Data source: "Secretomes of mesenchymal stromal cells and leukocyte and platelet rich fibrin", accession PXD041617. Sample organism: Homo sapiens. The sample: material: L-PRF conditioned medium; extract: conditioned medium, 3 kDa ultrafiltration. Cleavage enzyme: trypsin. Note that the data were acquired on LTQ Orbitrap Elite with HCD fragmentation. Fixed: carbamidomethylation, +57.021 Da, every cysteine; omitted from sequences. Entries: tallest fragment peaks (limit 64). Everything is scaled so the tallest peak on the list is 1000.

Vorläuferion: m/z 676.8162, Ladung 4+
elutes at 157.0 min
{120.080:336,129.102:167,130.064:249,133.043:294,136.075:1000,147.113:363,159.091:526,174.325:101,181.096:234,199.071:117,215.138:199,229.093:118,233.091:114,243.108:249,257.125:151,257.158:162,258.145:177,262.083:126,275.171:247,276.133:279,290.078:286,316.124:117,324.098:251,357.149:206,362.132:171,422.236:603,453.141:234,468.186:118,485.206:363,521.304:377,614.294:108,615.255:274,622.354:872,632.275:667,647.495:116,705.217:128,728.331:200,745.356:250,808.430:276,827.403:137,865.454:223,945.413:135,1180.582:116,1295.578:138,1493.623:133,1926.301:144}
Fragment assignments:
120.080,Imm-F
129.102,y1-H2O
133.043,Imm-C(cam)
136.075,Imm-Y
147.113,y1
159.091,Imm-W
229.093,b2
243.108,internal-NQ
257.125,internal-QQ
257.158,y2-H2O
258.145,y2-NH3
262.083,internal-CE-CO
275.171,y2
276.133,internal-QF
290.078,internal-CE
316.124,internal-GSGN
324.098,internal-YC
357.149,b3
422.236,y3
453.141,internal-YCE
468.186,b4-NH3
485.206,b4
521.304,y4
615.255,b5-NH3
622.354,y5
632.275,b5
728.331,b6-NH3
745.356,b6
808.430,y6
827.403,b7-NH3
865.454,y7
1180.582,y11
1295.578,y12
Rank 1: (+43.01)-ANQQFLVYCEIDGSGNGWTVFQK, 85%
Chemical formula: C120H174N32O38S
Matched intensity: 84%
Bond coverage: 14 of 22
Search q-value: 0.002
From protein: Fibrinogen gamma chain (FGG, P02679)
Position in protein: 200-222
Neutral mass: 2703.236 Da
Order taken from the database: A1-N2, V7-I11, G13-N16